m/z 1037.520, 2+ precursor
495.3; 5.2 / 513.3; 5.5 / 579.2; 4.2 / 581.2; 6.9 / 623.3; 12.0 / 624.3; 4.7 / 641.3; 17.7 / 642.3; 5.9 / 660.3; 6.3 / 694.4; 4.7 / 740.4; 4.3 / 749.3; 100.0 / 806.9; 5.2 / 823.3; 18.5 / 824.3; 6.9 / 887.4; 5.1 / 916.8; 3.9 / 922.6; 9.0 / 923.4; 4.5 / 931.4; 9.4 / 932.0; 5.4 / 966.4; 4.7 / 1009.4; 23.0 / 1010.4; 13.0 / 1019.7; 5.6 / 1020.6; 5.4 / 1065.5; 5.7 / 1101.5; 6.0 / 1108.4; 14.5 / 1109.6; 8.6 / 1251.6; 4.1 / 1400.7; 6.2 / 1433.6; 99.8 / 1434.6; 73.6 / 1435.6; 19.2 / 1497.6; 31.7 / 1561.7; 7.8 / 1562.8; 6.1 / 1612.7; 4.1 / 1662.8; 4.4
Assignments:
581.2,y4
694.4,y5 +L
823.3,y6 +E
1009.4,y8 +SV
1108.4,y9 +V
1433.6,y12 +PDI
1561.7,y13 +Q
1662.8,y14 +T
931.4,y16^2 +QA
513.3,b5
641.3,b6 +Q
966.4,b9 +PDI
1065.5,b10 +V
1251.6,b12 +SV
495.3,b5-H2O
623.3,b6-H2O
922.6,y16-H2O^2 or y7
642.3,b6+i
824.3,y6+i
1010.4,y8+i
1109.6,y9+i
1434.6,y12+i
1562.8,y13+i
Candidate: VIQATQPDIVSVELC(cam)MDR
Match confidence: confident
Chemical formula: C87H148N24O30S2; Calculated mass: 2073.0235 Da; Backbone bonds with an ion: 9 of 17; Neutral mass: 2073.025 Da

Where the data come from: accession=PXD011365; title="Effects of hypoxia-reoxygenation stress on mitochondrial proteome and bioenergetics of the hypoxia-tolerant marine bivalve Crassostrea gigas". Source organism: Magallana gigas. Sample details: material: gill mitochondria; extract: phosphoprotein-enriched mitochondrial proteins. Proteolysis: trypsin. Fragment tolerance: 0.5 m/z.